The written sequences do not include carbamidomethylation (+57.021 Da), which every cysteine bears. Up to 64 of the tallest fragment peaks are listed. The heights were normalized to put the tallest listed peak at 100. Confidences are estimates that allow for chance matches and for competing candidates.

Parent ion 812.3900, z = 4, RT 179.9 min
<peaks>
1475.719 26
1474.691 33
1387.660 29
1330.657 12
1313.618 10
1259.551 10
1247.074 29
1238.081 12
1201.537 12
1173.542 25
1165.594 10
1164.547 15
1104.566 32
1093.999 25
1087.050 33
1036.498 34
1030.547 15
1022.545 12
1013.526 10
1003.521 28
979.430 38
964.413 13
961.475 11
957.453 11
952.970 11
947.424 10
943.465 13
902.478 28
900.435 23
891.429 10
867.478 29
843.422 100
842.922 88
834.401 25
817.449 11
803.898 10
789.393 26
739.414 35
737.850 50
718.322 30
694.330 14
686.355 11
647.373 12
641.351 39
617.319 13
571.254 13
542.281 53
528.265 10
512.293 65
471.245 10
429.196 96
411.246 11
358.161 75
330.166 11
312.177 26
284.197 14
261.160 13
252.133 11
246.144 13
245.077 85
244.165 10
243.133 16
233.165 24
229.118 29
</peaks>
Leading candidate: DEIALVLFGTDGTDN[+0.9840]PLSGGDQYQNITVHR
Confidence: 70%
Other contenders: DEIALVLFGTDGTDNPLSGGDQYQNITVHR selected as M+1 - 25%
A deamidated peptide is hard to tell from a heavier isotope of the unmodified one.
Source protein: X-ray repair cross-complementing protein 5 (XRCC5, P13010) | Position in protein: 52-81 | Observed mass: 3245.531 Da
Ion assignments, assuming the first: [(843.422, "y15++ 13C"), (429.196, "b4"), (842.922, "y15++"), (245.077, "b2"), (358.161, "b3"), (512.293, "y4"), (542.281, "b5"), (737.850, "y13++"), (641.351, "b6"), (739.414, "y6"), (1474.691, "y13"), (1387.660, "y12"), (867.478, "y7"), (1247.074, "y23++"), (312.177, "y2"), (834.401, "y15-NH3++"), (1173.542, "y22++"), (233.165, "internal LF-CO"), (900.435, "y16++"), (243.133, "internal EI"), (1030.547, "y8"), (1164.547, "y22-H2O++"), (694.330, "y12++"), (284.197, "internal ALV"), (261.160, "internal LF"), (1238.081, "y23-H2O++"), (1330.657, "y11"), (411.246, "y3"), (330.166, "a3"), (1013.526, "y8-NH3"), (891.429, "y16-H2O++"), (1313.618, "y11-NH3")]

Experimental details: Organism of origin: Homo sapiens. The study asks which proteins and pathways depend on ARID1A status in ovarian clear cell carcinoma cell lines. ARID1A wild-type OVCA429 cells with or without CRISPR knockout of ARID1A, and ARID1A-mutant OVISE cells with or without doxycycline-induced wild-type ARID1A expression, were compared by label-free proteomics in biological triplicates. Conditions of this sample: material: cultured cells; medium: RPMI 1640 with 10% fetal calf serum. The peptides come from proteins digested with trypsin. Fragmentation method: HCD.